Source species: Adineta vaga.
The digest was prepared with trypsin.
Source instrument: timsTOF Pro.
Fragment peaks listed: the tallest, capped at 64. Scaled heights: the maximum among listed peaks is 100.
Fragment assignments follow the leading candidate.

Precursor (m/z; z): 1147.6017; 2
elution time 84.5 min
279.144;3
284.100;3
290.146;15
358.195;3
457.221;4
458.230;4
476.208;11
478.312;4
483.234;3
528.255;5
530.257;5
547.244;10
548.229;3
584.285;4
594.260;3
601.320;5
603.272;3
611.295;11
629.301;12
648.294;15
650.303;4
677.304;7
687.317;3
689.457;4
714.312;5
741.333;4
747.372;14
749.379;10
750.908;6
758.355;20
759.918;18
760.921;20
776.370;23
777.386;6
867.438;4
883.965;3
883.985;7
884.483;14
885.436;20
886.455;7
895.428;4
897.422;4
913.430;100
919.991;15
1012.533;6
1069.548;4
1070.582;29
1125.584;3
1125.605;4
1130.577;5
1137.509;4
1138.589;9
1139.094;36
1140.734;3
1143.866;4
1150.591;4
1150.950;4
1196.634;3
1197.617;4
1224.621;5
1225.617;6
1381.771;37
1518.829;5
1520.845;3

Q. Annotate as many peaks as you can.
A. 290.146 is y2; 457.221 is b4; 476.208 is y4; 483.234 is int TFHP; 528.255 is b5; 547.244 is y5; 611.295 is b6-H2O; 629.301 is b6; 648.294 is y6; 747.372 is y7; 750.908 is y14-H2O²⁺; 758.355 is b7-H2O; 759.918 is y14²⁺; 776.370 is b7; 883.985 is y16²⁺; 884.483 is y16²⁺+i; 885.436 is a8; 895.428 is b8-H2O; 913.430 is b8; 1012.533 is y18²⁺; 1069.548 is y19²⁺; 1070.582 is y10; 1138.589 is precursor-H2O²⁺; 1139.094 is precursor-NH3²⁺; 1224.621 is b11; 1225.617 is b11+i; 1381.771 is y13; 1518.829 is y14

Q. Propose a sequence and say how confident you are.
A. GVNWATFHPTLPLIVTAADDR
Reliability: confident

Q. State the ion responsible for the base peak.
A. The annotation at m/z 913.430 is b8, which stands for the first 8 residues (GVNWATFH), charge 1+.

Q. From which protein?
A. Coatomer subunit alpha (XAT740_LOCUS15964, A0A814KRY4, Adineta ricciae), residues 210 to 230; number of other genes with the same peptide: 8.

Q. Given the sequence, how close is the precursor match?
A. Calculation gives m/z 1147.6000, hence an error of +1.5 ppm.